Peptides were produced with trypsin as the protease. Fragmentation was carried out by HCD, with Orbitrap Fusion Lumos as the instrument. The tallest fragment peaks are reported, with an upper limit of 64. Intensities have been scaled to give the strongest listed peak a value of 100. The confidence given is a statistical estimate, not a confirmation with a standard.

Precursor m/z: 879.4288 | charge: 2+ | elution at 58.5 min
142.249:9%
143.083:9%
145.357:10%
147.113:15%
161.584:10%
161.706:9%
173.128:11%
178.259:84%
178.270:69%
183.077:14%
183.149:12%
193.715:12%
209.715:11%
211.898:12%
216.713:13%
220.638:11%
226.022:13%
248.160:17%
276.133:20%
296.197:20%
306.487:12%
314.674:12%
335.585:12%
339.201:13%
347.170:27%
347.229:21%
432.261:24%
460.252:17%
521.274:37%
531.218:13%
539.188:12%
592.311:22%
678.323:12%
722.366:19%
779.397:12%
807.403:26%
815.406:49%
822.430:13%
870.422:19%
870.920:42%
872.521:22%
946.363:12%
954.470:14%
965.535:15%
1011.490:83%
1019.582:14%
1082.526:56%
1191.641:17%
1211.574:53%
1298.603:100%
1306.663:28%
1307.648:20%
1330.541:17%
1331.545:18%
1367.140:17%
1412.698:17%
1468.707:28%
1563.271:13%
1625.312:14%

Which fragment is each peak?
143.083	b2
147.113	y1
248.160	y2
276.133	int(AFG)
347.170	b4
347.229	y3
432.261	a5
460.252	b5
521.274	y4
592.311	y5
807.403	y7
870.422	precursor-18(2+)
870.920	precursor-17(2+)
954.470	y8
1011.490	y9
1082.526	y10
1211.574	y11
1298.603	y12
1468.707	y14

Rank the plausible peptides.
AAFGLSEAGFNTAC(pam)VTK
Assignment confidence: good, 90%

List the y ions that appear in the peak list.
y1, y2, y3, y4, y5, y7, y8, y9, y10, y11, y12 and y14.